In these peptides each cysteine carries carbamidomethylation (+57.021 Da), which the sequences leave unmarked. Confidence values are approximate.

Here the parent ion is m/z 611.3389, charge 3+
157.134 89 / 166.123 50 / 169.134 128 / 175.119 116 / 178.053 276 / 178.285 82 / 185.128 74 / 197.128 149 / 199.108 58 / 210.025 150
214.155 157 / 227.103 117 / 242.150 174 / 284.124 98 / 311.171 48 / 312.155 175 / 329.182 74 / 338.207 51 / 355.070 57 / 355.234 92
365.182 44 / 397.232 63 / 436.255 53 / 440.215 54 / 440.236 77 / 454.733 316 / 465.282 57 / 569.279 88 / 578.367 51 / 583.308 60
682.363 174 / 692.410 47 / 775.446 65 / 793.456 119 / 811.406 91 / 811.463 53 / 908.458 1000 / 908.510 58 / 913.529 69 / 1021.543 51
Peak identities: [(175.119, "y1"), (199.108, "int(PE-CO)"), (214.155, "a2"), (227.103, "int(PE)"), (242.150, "b2"), (311.171, "int(LNT-H2O)"), (329.182, "int(LNT)"), (338.207, "b3-NH3"), (355.234, "b3"), (440.236, "y3"), (454.733, "y7++"), (465.282, "b4-H2O"), (569.279, "y4"), (578.367, "b5-H2O"), (682.363, "y5"), (692.410, "b6-H2O"), (793.456, "b7-H2O"), (811.406, "y6"), (811.463, "b7"), (908.458, "y7"), (1021.543, "y8")]
Peptide call: QLIQLNTLPELEQHR
Match confidence: 0.99
Alternatives: -
PTMs: none
Formula: C80H134N24O25
Precursor mass error: -0.2 ppm
Explained intensity: 63%
Backbone bonds with an ion: 9 of 14
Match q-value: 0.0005
Species: Escherichia coli
Measured neutral mass: 1830.995 Da

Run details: The sample derives from Escherichia coli. The protein sample was treated with trypsin for digestion. Acquisition was done on Orbitrap Fusion Lumos.